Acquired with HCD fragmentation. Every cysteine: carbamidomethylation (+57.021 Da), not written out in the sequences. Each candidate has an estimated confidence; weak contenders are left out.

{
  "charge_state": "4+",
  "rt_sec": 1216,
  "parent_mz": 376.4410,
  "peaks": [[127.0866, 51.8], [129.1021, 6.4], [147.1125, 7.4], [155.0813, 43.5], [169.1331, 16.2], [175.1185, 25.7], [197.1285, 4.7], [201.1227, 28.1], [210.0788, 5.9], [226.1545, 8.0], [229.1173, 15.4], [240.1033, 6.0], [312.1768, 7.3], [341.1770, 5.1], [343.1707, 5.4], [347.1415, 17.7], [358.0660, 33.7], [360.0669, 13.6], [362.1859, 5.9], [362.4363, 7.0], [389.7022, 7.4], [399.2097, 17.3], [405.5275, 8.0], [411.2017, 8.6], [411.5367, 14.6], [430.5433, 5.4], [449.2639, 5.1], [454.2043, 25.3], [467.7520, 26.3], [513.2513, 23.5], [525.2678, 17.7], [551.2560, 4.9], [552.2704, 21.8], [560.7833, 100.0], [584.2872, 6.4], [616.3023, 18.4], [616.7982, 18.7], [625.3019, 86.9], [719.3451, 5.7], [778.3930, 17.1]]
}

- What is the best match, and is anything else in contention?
  #1 GPVEADRPPANSHR | high, 99%

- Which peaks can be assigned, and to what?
  a2 = 127.0866, b2 = 155.0813, int(PV-CO) = 169.1331, y1 = 175.1185, int(PV) = 197.1285, int(VE-CO) = 201.1227, a3 = 226.1545, int(VE) = 229.1173, y2 = 312.1768, y6++ = 341.1770, int(ADR) = 343.1707, y13++++ = 362.1859, y13++++ isotope = 362.4363, y7++ = 389.7022, y3 = 399.2097, y8++ = 467.7520, y4 = 513.2513, y9++ = 525.2678, y10-NH3++ = 552.2704, y10++ = 560.7833, y5 = 584.2872, y11-H2O++ = 616.3023, y11-NH3++ = 616.7982, y11++ = 625.3019, y7 = 778.3930